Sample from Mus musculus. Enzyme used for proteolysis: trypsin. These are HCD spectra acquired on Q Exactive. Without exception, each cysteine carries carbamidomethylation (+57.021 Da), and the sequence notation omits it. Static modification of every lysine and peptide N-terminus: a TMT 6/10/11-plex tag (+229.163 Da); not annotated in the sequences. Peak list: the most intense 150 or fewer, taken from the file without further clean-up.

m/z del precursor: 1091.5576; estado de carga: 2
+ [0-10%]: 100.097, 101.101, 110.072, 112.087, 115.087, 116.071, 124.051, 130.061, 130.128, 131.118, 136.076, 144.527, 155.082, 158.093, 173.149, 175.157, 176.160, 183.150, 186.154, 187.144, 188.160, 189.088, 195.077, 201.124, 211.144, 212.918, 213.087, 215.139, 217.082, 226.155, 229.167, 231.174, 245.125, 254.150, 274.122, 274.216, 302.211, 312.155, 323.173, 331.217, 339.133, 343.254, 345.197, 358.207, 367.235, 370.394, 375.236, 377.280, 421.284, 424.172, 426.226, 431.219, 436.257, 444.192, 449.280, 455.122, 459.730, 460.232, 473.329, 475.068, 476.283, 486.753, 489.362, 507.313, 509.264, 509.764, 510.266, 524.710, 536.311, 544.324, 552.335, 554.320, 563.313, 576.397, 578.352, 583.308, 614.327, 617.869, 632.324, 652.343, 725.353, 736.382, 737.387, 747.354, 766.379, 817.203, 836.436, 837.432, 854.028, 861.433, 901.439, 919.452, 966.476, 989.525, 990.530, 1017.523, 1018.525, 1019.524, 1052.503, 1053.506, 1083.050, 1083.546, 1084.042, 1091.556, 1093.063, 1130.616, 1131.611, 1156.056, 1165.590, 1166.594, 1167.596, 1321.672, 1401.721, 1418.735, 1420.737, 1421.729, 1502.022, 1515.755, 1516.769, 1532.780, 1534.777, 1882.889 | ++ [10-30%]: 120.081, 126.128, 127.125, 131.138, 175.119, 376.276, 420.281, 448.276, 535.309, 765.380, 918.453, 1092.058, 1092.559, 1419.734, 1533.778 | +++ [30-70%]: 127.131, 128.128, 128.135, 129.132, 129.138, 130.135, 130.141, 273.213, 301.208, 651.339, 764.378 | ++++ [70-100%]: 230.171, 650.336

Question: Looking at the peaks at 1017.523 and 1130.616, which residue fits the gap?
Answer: Observed 113.093, residue mass 113.084, matched to leucine or isoleucine (L/I).

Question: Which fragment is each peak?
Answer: 175.119: y1 | 375.236: y3 | 476.283: y4 | 563.313: y5 | 836.436: y7 | 1052.503: y9 | 1165.590: y10 | 1321.672: y12 | 1418.735: y13 | 1532.780: y14 | 301.208: b1 | 448.276: b2 | 535.309: b3 | 650.336: b4 | 764.378: b5 | 861.433: b6 | 918.453: b7 | 1017.523: b8 | 1130.616: b9 | 158.093: y1-NH3 | 245.125: y2-NH3 | 358.207: y3-NH3 | 1515.755: y14-NH3 | 632.324: b4-H2O | 747.354: b5-NH3 | 273.213: a1 | 420.281: a2 | 507.313: a3 | 736.382: a5 | 989.525: a8 | 1083.050: precursor-NH3^2 | 1091.556: precursor^2 | 155.082: int PG | 187.144: int TL-CO | 189.088: int ST | 201.124: int LS | 215.139: int TL | 217.082: int SE | 254.150: int PGV | 274.122: int LC | 367.235: int PGVL | 583.308: int PGVLSE | 112.087: imm. R-NH3 | 120.081: imm. F | 230.171: cleaved tag | 126.128: reporter ion | 127.125: reporter ion | 127.131: reporter ion | 128.128: reporter ion | 128.135: reporter ion | 129.132: reporter ion | 129.138: reporter ion | 130.128: reporter ion | 130.135: reporter ion | 130.141: reporter ion | 131.138: reporter ion | 231.174: cleaved tag+i | 274.216: a1+i | 302.211: b1+i | 421.284: a2+i | 449.280: b2+i | 536.311: b3+i | 651.339: b4+i | 652.343: b4+2i | 737.387: a5+i | 765.380: b5+i | 766.379: b5+2i | 837.432: y7+i | 919.452: b7+i | 1018.525: b8+i | 1019.524: b8+2i | 1053.506: y9+i | 1083.546: precursor-NH3^2+i | 1084.042: precursor-NH3^2+2i | 1131.611: b9+i | 1166.594: y10+i | 1167.596: y10+2i | 1419.734: y13+i | 1420.737: y13+2i | 1421.729: y13+3i | 1516.769: y14-NH3+i | 1533.778: y14+i | 1534.777: y14+2i

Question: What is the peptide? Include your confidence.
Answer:
  AFSDNPGVLSELCSTLSR (99%)

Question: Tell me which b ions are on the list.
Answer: b1, b2, b3, b4, b5, b6, b7, b8 and b9.